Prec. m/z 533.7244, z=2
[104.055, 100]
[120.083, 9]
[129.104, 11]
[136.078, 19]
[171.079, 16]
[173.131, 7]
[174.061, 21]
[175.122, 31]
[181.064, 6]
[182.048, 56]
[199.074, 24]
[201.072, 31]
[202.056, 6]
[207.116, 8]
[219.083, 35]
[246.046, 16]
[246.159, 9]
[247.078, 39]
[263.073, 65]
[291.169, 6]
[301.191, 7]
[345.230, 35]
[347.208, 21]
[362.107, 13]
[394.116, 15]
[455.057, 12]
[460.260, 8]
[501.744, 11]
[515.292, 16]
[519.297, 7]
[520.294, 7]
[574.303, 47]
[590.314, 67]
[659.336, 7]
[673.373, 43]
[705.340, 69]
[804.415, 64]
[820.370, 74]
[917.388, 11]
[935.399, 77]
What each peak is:
175.122	y1 +R
246.159	y2 +A
347.208	y3 +T
590.314	y5 +GW
705.340	y6 +N(deam)
820.370	y7 +D
935.399	y8 +D
247.078	b2 +MD
362.107	b3 +D
917.388	y8-H2O
219.083	a2
104.055	imm M
Leading candidate: MDDN(deam)GWTAR
Match probability: 99%
Calculated monoisotopic mass: 1065.4186 Da
Share of listed intensity explained: 48%
Cleavages seen: 7 of 8
Observed mass: 1065.434 Da
Residues whose order the peaks leave open: G5-W6

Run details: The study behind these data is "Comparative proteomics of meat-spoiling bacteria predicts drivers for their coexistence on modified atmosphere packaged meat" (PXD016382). The proteins had been digested by trypsin. MS/MS on Q Exactive HF-X, fragmentation by HCD.